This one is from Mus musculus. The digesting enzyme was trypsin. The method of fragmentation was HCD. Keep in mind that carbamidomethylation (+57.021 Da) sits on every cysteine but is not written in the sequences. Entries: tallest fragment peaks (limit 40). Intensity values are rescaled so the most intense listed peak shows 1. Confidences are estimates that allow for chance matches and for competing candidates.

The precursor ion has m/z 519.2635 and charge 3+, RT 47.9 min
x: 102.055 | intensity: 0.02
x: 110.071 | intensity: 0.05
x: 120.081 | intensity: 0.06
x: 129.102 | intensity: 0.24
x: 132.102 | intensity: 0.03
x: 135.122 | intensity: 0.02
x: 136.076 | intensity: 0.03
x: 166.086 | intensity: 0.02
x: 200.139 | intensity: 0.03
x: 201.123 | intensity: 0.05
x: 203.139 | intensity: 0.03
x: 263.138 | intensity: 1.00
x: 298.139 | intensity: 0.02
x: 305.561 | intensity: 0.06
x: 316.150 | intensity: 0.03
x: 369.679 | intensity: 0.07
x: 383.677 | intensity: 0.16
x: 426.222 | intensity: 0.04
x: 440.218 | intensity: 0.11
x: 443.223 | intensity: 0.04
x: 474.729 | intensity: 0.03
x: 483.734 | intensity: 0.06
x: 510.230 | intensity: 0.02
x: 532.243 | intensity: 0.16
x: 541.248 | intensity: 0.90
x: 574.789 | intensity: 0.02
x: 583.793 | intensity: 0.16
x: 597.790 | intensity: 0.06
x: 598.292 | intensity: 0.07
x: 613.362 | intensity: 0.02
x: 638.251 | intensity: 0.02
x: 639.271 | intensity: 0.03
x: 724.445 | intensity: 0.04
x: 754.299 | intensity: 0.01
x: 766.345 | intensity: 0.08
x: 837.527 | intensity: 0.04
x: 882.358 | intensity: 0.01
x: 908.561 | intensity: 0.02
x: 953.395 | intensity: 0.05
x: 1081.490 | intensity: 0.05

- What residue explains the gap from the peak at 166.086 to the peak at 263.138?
  A gap of 97.052 fits proline (P), residue mass 97.053.

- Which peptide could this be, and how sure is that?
  KAQDEGHLSDIVPF
Match confidence: firm, 99%

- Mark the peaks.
  y2	263.138
b10++	541.248
b7++	383.677
b10-H2O++	532.243
b8++	440.218
b7	766.345
b11++ M+1	598.292
b9++	483.734
b11++	597.790
immonium F	120.081
int LS	201.123
b10	1081.490
immonium H	110.071
b4	443.223
int LSD	316.150
b2	200.139
b9-H2O++	474.729
immonium E	102.055
y1	166.086
int LSD-H2O	298.139

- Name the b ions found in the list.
  b2, b4, b7, b8, b9, b10 and b11.

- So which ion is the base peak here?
  You are looking at y2 at m/z 263.138, which corresponds to the last 2 residues (PF), charge 1+.

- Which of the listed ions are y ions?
  y1 and y2.